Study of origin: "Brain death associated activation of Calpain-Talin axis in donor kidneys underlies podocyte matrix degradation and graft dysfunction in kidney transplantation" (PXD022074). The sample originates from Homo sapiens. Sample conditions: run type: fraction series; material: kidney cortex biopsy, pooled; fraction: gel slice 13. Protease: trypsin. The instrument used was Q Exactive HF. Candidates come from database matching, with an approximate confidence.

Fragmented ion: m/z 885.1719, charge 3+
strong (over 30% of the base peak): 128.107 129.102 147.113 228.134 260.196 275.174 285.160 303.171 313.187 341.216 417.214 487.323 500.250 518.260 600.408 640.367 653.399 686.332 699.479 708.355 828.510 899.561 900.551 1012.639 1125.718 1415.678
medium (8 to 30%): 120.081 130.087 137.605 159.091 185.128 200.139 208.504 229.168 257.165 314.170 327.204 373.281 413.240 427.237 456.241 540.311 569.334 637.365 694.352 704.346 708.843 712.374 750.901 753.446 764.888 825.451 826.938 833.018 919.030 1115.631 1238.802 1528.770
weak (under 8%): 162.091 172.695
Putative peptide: [Acetyl]-IFNTWLGDPSKNLLLAEVINIIK (good, 85%)
Mods: acetylation on the N-terminus
Elemental formula: C125H201N29O34
Calculated mass: 2652.4891 Da
Explained intensity: 85%
Bond coverage: 17 of 22
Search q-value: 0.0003
Taxon: Homo sapiens
Observed mass: 2652.494 Da
Fragment matches:
  120.081 imm(F)
  128.107 a1
  129.102 y1-H2O
  130.087 y1-NH3
  147.113 y1
  159.091 imm(W)
  185.128 LA internal
  200.139 NL-CO internal
  228.134 NL internal
  260.196 y2
  275.174 a2
  285.160 b2-H2O
  303.171 b2
  313.187 PSK internal
  314.170 LAE internal
  327.204 VIN internal
  341.216 NLL internal
  373.281 y3
  413.240 LAEV internal
  417.214 b3
  456.241 EVIN internal
  487.323 y4
  500.250 b4-H2O
  518.260 b4
  540.311 PSKNL internal
  600.408 y5
  653.399 PSKNLL internal
  686.332 b5-H2O
  699.479 y6
  704.346 b5
  708.355 b12++
  764.888 b13++
  828.510 y7
  833.018 y15++
  899.561 y8
  919.030 y17++
  1012.639 y9
  1125.718 y10
  1238.802 y11
  1415.678 b12
  1528.770 b13